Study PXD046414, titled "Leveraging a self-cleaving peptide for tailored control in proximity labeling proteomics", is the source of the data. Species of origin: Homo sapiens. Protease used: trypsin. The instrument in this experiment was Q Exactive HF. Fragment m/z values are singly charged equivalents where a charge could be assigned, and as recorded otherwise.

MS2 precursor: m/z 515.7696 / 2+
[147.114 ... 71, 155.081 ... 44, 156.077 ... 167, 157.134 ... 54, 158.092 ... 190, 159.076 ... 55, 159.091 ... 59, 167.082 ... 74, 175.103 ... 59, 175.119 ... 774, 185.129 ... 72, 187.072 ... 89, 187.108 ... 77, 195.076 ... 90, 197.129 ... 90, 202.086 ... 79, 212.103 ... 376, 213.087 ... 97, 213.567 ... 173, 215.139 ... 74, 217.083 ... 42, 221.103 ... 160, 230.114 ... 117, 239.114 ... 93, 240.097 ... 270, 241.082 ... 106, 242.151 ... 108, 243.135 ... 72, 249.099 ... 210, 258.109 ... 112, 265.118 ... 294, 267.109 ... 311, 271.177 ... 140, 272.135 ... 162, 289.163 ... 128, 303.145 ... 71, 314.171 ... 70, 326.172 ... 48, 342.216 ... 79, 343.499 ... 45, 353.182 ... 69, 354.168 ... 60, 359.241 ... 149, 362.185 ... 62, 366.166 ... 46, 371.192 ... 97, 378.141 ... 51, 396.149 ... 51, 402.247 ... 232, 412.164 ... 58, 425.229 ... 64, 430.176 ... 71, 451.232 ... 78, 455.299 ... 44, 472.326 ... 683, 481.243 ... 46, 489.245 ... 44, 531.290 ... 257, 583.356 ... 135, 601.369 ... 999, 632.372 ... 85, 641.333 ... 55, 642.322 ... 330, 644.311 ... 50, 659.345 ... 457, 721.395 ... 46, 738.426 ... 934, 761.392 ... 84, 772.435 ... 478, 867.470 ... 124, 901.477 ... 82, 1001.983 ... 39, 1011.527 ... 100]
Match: YEHELALR - 99%
Modifications: none
Matched intensity: 50%
Protein's organism: Homo sapiens
Precursor neutral mass: 1029.525 Da
Order not shown by the fragments: A6-L7
Peak identities: LA-CO internal at 157.134, y1-NH3 at 158.092, y1 at 175.119, LA internal at 185.129, EL-CO internal at 215.139, EH-CO internal at 239.114, EL internal at 243.135, EH-H2O internal at 249.099, a2 at 265.118, EH internal at 267.109, y2-NH3 at 271.177, ELA internal at 314.171, y3-NH3 at 342.216, y3 at 359.241, b3-H2O at 412.164, y7-H2O^2 at 425.229, b3 at 430.176, HELA internal at 451.232, y4-NH3 at 455.299, y4 at 472.326, y5-H2O at 583.356, y5 at 601.369, y6-NH3 at 721.395, y6 at 738.426, y7 at 867.470